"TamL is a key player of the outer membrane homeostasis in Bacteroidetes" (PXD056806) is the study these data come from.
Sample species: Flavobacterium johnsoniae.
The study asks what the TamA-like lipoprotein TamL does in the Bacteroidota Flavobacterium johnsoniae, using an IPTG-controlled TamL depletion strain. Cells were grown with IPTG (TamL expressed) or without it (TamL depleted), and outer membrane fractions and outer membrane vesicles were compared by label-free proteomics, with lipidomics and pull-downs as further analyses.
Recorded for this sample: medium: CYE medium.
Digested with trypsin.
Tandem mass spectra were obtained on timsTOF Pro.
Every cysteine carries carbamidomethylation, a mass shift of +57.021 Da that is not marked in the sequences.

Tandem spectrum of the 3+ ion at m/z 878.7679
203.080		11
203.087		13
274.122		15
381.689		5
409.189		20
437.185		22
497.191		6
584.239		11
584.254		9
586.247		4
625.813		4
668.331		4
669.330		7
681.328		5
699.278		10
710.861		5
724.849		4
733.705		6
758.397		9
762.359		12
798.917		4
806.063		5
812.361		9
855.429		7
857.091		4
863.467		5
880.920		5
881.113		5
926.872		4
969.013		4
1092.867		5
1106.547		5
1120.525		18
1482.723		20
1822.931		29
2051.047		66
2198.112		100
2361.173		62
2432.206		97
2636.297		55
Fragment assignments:
762.36,y8
381.69,y8^2
1120.53,y11 +PFN
668.33,y13^2 +SK
1482.72,y14 +F
855.43,y16^2 +NL
1822.93,y17 +I
2051.05,y19 +DL
2198.11,y20 +F
2361.17,y21 +Y
2432.21,y22 +A
203.09,b2 +AM
274.12,b3 +A
437.19,b4 +Y
584.25,b5 +F
699.28,b6 +D
812.36,b7 +L
1106.55,b20-NH3^2
409.19,a4
Peptide candidates: {"AMAYFDLINLFSKPFNPATSGSDK": "90%"}
Modified residues: none | Chemical formula: C121H180N28O36S | Calculated monoisotopic mass: 2633.2836 Da | Error: -0.6 ppm | Bond coverage: 11 of 23 | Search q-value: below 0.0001 | Protein's organism: Flavobacterium johnsoniae | Measured neutral mass: 2633.282 Da